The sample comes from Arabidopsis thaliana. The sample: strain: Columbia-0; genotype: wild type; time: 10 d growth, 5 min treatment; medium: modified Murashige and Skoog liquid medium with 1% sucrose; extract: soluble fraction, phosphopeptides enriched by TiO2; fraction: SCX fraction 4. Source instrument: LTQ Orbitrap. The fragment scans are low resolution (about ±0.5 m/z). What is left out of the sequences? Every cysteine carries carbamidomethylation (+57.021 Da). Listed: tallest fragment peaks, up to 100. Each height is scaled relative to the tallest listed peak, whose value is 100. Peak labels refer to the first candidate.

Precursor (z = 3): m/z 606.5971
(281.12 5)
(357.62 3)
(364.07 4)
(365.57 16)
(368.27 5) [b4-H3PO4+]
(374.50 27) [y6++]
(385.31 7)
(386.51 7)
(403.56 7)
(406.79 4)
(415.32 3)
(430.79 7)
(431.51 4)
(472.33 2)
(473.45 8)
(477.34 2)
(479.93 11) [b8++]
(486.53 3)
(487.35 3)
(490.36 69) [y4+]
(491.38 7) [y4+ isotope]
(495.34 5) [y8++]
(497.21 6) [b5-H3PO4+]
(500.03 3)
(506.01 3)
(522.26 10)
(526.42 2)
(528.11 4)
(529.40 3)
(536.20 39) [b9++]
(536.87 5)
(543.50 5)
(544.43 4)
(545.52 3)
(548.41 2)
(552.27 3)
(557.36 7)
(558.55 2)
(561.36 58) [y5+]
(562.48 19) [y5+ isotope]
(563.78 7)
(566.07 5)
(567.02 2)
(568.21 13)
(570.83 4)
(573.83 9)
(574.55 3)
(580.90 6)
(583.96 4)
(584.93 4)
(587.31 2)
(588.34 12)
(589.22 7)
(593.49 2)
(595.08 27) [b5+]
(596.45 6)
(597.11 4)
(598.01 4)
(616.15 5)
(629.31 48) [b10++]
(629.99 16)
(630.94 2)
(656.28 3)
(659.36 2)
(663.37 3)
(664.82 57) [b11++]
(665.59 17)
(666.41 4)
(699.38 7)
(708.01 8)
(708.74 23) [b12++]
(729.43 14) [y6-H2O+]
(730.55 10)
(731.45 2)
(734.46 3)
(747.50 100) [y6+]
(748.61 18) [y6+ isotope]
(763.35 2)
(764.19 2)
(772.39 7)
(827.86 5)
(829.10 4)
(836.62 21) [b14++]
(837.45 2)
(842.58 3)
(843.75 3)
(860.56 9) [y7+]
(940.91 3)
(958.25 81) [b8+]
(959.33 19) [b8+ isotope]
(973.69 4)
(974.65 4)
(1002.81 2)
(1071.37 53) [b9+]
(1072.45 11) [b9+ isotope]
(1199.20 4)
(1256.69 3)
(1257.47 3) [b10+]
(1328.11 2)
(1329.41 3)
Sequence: INS[Phospho]AESM[Oxidation]ELWASQQK - high; INSAES[Phospho]M[Oxidation]ELWASQQK - very low
Mods: phosphorylation on S3 and oxidation on M7
Error: -0.4 ppm
Protein: Sucrose-phosphate synthase 1 (SPS1, Q94BT0)
Position in protein: 150-164